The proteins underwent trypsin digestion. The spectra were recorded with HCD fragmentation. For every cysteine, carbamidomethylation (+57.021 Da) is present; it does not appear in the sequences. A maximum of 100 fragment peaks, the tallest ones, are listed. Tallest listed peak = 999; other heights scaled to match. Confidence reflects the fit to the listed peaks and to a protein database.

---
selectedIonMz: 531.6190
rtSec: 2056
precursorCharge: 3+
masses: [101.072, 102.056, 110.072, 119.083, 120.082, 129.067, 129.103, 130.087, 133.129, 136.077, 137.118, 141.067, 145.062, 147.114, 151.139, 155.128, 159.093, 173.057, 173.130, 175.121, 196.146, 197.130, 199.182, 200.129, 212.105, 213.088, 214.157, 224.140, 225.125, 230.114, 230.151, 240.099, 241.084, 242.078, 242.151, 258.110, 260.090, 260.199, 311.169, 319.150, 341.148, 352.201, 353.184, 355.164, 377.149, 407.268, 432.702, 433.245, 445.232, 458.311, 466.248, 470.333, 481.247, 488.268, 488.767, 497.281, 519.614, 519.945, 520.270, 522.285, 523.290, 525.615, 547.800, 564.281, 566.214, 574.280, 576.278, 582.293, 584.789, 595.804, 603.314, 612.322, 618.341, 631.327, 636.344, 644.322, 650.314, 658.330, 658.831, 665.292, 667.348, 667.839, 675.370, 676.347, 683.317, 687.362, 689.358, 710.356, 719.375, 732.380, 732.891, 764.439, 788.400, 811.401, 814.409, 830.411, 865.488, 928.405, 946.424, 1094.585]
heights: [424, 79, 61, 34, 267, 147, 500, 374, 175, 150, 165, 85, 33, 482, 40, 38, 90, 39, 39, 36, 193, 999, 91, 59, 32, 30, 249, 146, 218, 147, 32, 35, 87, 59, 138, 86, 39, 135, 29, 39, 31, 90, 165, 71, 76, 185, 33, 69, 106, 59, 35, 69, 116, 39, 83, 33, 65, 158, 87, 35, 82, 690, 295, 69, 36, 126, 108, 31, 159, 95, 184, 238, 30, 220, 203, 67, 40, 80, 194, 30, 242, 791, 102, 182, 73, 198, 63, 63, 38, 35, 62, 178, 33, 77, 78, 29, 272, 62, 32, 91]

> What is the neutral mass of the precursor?
1591.835 Da, the result of (m/z minus 1.00728) times 3.

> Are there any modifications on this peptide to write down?
Modifications to report: none.

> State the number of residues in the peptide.
13 residues long.

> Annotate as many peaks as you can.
{"y1 +K": 147.114, "y2 +L": 260.199, "y3 +F": 407.268, "y4 +D": 522.285, "y5 +N": 636.344, "y6 +K": 764.439, "y7 +T": 865.488, "y7(2+)": 433.245, "y8(2+) +Q": 497.281, "y9 +T": 1094.585, "y9(2+)": 547.800, "y10(2+) +E": 612.322, "y11(2+) +Q": 676.347, "y12(2+) +L": 732.891, "b2 +QL": 242.151, "y1-18": 129.103, "y1-17": 130.087, "y5-18": 618.341, "y8-18(2+)": 488.268, "y8-17(2+)": 488.767, "y10-18(2+)": 603.314, "y11-18(2+)": 667.348, "y11-17(2+)": 667.839, "b2-18": 224.140, "b2-17": 225.125, "b3-18": 352.201, "b3-17": 353.184, "b4-18": 481.247, "b5-18": 582.293, "b6-18": 710.356, "b7-18": 811.401, "b10-18(2+)": 584.789, "b11-18(2+)": 658.330, "a1": 101.072, "a2": 214.157, "p-18(3+)": 525.615, "TQ-18 internal": 212.105, "TQ internal": 230.114, "TK internal": 230.151, "QE-18 internal": 240.099, "QE internal": 258.110, "NDF internal": 377.149, "E immonium": 102.056, "F immonium": 120.082}

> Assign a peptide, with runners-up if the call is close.
QLQETQTKNDFLK
Reliability: 0.99
Next best: none

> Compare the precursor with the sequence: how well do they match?
The calculated value is m/z 531.6141, and the resulting error is +9.1 ppm.

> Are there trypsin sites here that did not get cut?
The count is 1, after K8.

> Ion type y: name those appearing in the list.
y1, y2, y3, y4, y5, y6, y7, y8, y9, y10, y11 and y12.

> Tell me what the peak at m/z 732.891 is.
Peak m/z 732.891 -> y12(2+): the last 12 residues (LQETQTKNDFLK), charge 2+.